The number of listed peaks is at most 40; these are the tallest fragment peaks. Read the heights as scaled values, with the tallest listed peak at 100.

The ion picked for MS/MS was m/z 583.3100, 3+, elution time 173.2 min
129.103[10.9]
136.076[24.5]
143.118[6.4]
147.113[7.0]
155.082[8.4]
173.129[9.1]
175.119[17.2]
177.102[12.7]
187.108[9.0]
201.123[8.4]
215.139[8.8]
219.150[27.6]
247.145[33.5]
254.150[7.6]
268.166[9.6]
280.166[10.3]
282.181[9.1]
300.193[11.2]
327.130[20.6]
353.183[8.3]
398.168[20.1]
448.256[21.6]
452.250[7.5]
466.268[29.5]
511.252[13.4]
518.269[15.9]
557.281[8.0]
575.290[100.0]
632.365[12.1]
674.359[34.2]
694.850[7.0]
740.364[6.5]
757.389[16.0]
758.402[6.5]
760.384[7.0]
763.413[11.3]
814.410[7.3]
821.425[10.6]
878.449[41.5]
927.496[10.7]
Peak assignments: {"y1": 175.119, "a2": 219.150, "b2": 247.145, "PND internal": 327.130, "PNDA internal": 398.168, "PNDAI internal": 511.252, "y4": 518.269, "y5-H2O": 557.281, "y5": 575.290, "y6": 674.359, "y13^2": 694.850, "b7-NH3": 740.364, "b7": 757.389, "y7": 821.425, "y8": 878.449, "b9": 927.496}
Proposed peptides: {"VFIPNDAIGFVGTNQR": "99%"}
Modifications: none
Theoretical neutral mass: 1746.9053 Da
Error: +1.6 ppm
Explained intensity: 59%
Precursor neutral mass: 1746.908 Da

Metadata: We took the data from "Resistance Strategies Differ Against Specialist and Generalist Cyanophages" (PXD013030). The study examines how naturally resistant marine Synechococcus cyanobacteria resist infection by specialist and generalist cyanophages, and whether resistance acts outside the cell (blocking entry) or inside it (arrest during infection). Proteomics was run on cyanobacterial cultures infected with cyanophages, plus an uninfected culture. Experimental condition: organism: Synechococcus; treatment: cyanophage infection. Proteolytic enzyme: trypsin. The instrument was Q Exactive, and the fragmentation method was HCD.